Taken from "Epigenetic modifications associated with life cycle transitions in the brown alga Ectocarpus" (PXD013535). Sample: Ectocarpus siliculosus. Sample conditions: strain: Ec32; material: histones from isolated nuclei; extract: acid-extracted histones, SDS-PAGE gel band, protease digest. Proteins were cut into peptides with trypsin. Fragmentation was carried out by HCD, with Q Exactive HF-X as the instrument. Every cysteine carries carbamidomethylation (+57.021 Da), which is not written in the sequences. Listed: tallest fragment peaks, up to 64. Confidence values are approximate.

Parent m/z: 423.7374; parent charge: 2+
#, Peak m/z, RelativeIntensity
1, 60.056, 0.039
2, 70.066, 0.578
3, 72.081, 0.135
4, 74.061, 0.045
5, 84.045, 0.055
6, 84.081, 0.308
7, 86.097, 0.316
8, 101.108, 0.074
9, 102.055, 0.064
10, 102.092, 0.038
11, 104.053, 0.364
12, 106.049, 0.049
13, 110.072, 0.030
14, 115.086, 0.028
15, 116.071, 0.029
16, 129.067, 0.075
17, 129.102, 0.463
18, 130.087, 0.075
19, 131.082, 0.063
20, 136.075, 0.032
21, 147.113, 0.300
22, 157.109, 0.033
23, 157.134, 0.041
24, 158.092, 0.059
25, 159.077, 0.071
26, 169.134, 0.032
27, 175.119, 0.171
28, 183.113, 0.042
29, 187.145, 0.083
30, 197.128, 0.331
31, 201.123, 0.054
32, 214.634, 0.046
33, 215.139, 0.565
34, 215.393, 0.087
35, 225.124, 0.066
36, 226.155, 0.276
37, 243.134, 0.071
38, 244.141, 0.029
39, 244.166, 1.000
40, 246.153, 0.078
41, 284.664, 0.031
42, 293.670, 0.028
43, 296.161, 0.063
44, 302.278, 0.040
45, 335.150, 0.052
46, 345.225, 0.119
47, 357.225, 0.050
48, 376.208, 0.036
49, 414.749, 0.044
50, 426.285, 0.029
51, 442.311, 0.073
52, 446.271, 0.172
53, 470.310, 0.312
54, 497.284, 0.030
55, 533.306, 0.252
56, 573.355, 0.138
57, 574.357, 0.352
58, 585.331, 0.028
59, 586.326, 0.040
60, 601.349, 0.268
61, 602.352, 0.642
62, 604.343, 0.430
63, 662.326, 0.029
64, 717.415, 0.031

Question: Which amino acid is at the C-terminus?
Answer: It is arginine (R).

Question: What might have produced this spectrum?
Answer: EIASTVAR
Conf.: 0.99
Other contenders: none in contention

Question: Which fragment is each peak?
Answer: 175.119 y1+; 246.153 y2+; 345.225 y3+; 446.271 y4+; 533.306 y5+; 604.343 y6+; 717.415 y7+; 243.134 b2+; 157.109 y1-H2O+; 158.092 y1-NH3+; 214.634 y4-H2O++; 586.326 y6-H2O+; 293.670 y6-H2O++; 225.124 b2-H2O+; 296.161 b3-H2O+; 102.055 a1+; 215.139 a2+; 72.081 V immonium; 74.061 T immonium; 84.045 E-H2O immonium; 86.097 L/I immonium

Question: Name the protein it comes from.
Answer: Prohibitin (Phb2, D7G0Y3), residues 295 to 302.

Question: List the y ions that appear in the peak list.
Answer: y1, y2, y3, y4, y5, y6 and y7.

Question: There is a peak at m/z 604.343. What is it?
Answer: Identity of m/z 604.343: y6+ - the last 6 residues (ASTVAR), charge 1+.